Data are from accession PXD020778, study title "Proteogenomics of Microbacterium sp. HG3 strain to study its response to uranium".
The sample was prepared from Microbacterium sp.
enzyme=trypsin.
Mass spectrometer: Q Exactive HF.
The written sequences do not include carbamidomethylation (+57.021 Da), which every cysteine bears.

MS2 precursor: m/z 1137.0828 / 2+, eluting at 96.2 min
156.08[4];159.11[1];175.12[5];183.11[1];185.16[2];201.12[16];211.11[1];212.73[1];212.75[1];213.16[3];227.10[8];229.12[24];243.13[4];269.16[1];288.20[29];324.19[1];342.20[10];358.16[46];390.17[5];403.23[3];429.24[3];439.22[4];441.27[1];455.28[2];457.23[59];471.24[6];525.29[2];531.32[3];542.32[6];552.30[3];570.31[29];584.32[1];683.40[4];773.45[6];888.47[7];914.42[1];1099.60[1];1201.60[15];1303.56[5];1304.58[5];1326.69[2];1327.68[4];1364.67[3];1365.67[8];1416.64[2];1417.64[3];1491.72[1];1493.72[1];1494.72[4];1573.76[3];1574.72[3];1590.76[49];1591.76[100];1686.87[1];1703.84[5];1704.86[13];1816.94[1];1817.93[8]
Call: DIEVLLPEYPTDDLEKDIR (confident)
Mods: none; Elemental formula: C101H161N23O36; Matched intensity: 66%; Neutral mass: 2272.151 Da; Residues the ladder does not order: D1-I2, P10-D12, L14-E15
Fragment ions:
175.12: y1 +R
288.20: y2 +I
403.23: y3 +D
531.32: y4 +K
773.45: y6 +LE
888.47: y7 +D
1201.60: y10 +PTD
1364.67: y11 +Y
1493.72: y12 +E
1590.76: y13 +P
1703.84: y14 +L
1816.94: y15 +L
229.12: b2 +DI
358.16: b3 +E
457.23: b4 +V
570.31: b5 +L
683.40: b6 +L
211.11: b2-H2O
439.22: b4-H2O
552.30: b5-H2O
201.12: a2
429.24: a4
542.32: a5
185.16: VL-CO internal
213.16: VL internal
227.10: PE internal
243.13: IE internal
324.19: IEV-H2O internal
342.20: IEV internal
390.17: PEY internal
455.28: IEVL internal